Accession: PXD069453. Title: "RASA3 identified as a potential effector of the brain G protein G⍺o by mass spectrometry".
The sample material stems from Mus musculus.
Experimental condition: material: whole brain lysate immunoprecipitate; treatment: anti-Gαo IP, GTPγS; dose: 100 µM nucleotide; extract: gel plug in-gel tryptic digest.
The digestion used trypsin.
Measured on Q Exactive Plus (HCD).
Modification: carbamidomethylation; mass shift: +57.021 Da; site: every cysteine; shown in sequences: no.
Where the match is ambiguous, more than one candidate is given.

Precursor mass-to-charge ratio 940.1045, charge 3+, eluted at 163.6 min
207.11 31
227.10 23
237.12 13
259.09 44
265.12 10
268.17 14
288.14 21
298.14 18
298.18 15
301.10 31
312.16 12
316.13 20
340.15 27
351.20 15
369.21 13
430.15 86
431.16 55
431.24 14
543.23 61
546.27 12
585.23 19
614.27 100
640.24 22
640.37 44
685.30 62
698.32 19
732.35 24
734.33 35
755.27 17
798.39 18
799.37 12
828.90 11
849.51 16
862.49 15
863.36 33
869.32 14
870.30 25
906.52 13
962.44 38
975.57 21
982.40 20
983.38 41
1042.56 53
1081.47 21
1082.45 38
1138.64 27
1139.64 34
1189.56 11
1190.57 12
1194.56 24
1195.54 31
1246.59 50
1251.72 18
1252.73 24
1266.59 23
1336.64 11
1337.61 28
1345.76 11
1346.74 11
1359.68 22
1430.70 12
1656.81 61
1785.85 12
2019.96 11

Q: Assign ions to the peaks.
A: {"y15": 1656.81, "b3": 431.16, "y11": 1246.59, "y8": 962.44, "y6": 734.33, "y7": 863.36, "y22++": 1194.56, "y12": 1359.68, "a2": 288.14, "b2": 316.13, "b5": 585.23, "b6": 698.32, "internal PEA": 298.14, "y3": 431.24, "internal PGL": 268.17, "internal PGLT": 369.21, "b7": 799.37, "y16": 1785.85, "y13": 1430.70, "y10 M+1": 1190.57, "y4": 546.27, "y10": 1189.56, "y15++": 828.90, "y18": 2019.96}

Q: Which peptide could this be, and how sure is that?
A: (+42.01)-ICDPGLTSFEPEALGNLVEGMDFHK [90%]

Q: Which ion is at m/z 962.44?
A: Peak m/z 962.44 -> y8: the last 8 residues (VEGMDFHK), charge 1+.